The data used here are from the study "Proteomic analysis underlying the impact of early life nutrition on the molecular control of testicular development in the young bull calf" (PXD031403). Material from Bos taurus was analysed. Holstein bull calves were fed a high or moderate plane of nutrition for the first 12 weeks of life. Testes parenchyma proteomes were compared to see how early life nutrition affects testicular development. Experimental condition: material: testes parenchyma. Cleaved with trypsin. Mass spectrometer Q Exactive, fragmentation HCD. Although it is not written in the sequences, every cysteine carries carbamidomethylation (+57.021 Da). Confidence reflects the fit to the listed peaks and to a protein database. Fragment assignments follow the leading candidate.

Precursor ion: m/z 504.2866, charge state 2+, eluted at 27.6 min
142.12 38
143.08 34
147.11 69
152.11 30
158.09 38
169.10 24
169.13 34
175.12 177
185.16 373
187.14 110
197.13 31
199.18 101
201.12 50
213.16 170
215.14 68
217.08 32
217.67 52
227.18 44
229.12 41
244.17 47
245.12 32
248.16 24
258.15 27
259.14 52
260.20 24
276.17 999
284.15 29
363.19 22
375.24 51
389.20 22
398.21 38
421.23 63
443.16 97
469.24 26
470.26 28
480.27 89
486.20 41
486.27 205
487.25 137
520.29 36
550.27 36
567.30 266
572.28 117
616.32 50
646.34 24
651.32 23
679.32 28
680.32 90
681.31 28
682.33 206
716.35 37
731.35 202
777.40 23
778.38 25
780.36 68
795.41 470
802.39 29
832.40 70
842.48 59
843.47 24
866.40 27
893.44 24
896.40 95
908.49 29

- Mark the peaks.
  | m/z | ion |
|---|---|
| 175.12 | y1 +R |
| 480.27 | y4 +PAH |
| 567.30 | y5 +S |
| 284.15 | y5²⁺ |
| 682.33 | y6 +D |
| 795.41 | y7 +L |
| 398.21 | y7²⁺ |
| 908.49 | y8 +I |
| 213.16 | b2 +VI |
| 158.09 | y1-NH3 |
| 550.27 | y5-NH3 |
| 777.40 | y7-H2O |
| 778.38 | y7-NH3 |
| 389.20 | y7-H2O²⁺ |
| 185.16 | a2 |

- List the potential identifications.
  VILDSPAHR
Match confidence: 99%
Probable second peptide in the scan: LTDCVVM[Oxidation]R/2 at m/z 505.24, with b2 215.14, y3 421.23, y4 520.29, y5 680.32, y7 896.40